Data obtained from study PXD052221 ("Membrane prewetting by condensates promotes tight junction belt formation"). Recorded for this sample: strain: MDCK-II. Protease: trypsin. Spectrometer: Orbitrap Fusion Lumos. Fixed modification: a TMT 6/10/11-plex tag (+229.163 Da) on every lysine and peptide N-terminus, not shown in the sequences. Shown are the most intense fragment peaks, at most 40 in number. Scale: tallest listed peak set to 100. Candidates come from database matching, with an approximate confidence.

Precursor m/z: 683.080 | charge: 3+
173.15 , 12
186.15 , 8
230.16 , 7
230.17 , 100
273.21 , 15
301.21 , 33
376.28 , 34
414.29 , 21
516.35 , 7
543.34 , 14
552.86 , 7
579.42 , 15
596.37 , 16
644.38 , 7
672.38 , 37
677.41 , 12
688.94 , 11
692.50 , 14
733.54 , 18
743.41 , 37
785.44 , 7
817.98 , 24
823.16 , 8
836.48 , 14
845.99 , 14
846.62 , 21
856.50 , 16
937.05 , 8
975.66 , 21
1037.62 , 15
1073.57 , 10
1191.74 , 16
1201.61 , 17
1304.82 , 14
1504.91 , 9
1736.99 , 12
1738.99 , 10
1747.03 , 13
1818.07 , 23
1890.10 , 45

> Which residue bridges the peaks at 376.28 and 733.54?
Here the gap is 357.26, a match for lysine (K) with a TMT 6/10/11-plex tag with its residue mass of 357.26.

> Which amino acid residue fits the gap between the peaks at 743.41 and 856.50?
The residue mass of leucine or isoleucine (L/I) is 113.08, which matches the gap of 113.09.

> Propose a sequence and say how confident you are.
1. ALEEALSEEIKK, 99%

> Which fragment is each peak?
| m/z | ion |
|---|---|
| 230.17 | cleaved tag |
| 273.21 | a1 |
| 301.21 | b1 |
| 376.28 | y1 |
| 414.29 | b2 |
| 543.34 | b3 |
| 552.86 | y5(2+) |
| 596.37 | y6(2+) |
| 644.38 | a4 |
| 672.38 | b4 |
| 677.41 | p-NH3(3+) |
| 733.54 | y2 |
| 743.41 | b5 |
| 836.48 | b11(2+) |
| 846.62 | y3 |
| 856.50 | b6 |
| 975.66 | y4 |
| 1191.74 | y6 |
| 1201.61 | b9 |
| 1304.82 | y7 |
| 1504.91 | y9 |
| 1747.03 | y11 |

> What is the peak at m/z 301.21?
For m/z 301.21, the assignment is b1: the first residue (A), charge 1+.

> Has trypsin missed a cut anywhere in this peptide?
Missed after K11; count 1.